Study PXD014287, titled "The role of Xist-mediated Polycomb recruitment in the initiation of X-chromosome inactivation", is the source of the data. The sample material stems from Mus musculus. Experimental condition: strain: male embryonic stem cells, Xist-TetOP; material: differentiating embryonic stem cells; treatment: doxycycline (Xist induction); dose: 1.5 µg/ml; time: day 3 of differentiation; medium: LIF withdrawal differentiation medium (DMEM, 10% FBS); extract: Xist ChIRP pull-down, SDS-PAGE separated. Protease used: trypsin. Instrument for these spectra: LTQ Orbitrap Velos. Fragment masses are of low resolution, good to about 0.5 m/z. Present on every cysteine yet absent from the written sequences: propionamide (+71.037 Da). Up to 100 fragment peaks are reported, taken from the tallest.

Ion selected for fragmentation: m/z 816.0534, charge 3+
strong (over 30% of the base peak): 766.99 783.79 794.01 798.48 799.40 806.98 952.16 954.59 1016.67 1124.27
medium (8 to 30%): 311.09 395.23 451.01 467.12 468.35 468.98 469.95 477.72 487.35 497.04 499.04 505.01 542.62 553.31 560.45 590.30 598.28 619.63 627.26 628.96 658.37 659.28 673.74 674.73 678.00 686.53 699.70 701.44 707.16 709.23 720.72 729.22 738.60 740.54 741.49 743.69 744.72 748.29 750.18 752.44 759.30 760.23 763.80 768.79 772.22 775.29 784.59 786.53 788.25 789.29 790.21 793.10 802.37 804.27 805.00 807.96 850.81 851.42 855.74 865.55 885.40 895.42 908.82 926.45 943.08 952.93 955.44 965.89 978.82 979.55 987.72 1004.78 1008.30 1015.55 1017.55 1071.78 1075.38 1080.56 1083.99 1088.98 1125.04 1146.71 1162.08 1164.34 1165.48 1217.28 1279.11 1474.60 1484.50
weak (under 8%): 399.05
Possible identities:
1. QASEGANSTSDSVQ(+0.98)EPVVLFHSR, 0.70
2. QASEGAN(+0.98)STSDSVQEPVVLFHSR, 0.25
Organism: Mus musculus
What each peak is, assuming the first:
952.16,y17 2+
1124.27,y21 2+
954.59,y8
851.42,y15 2+
987.72,y18 2+
955.44,y8 isotope
659.28,y5
1080.56,y20 2+
658.37,b7